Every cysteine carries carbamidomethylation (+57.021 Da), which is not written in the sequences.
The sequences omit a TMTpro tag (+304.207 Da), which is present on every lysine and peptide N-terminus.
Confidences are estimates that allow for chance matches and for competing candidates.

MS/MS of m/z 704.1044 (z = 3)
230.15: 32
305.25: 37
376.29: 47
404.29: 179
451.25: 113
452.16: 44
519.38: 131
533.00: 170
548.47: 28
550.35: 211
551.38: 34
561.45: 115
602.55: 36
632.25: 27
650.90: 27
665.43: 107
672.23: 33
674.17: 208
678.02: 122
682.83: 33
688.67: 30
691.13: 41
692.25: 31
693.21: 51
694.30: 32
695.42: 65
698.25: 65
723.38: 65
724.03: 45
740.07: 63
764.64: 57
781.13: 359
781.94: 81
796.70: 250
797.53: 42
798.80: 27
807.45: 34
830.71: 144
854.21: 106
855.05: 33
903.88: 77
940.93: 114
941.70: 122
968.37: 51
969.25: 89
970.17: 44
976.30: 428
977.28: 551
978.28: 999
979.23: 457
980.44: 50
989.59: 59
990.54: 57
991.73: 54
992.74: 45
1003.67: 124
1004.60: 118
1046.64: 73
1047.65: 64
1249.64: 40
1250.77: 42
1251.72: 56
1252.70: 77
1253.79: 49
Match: VDLKGPQVDVK
Match confidence: 99%
Calculated mass: 2109.2979 Da | Precursor mass error: -3.1 ppm | Share of listed intensity explained: 35% | Cleavages seen: 9 of 10 | Protein: Protein AHNAK2 (AHNAK2, Q8IVF2) | Location: 4559-4569 | Neutral mass: 2109.291 Da
Fragment annotation: 781.13 b9^2+, 796.70 y9^2+, 550.35 y2, 674.17 b7^2+, 404.29 b1, 533.00 b4^2+, 830.71 b10^2+, 519.38 b2, 561.45 b5^2+, 451.25 y1, 665.43 y3, 854.21 y10^2+, 1046.64 y7, 723.38 b8^2+, 740.07 y8^2+, 989.59 y6, 764.64 y4, 376.29 a1, 452.16 y1 M+1, 551.38 y2 M+1

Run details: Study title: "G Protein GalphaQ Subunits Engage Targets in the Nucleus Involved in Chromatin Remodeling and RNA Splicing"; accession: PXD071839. Material from Homo sapiens was analysed. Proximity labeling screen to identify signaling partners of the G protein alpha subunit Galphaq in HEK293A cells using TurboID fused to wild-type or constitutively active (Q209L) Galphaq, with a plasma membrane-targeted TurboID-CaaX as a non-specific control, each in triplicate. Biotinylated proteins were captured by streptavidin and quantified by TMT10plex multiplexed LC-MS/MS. Conditions of this sample: strain: HEK293A; material: cells; extract: streptavidin pulldown of biotinylated proteins; multiplexed conditions: Galphaq(Q209L)-TurboID, Galphaq(wild type)-TurboID, TurboID-CaaX control. Protease used: trypsin. The mass spectrometer used was Orbitrap Fusion, with CID as the fragmentation method. Fragments were measured at unit resolution, so match them within 0.5 m/z.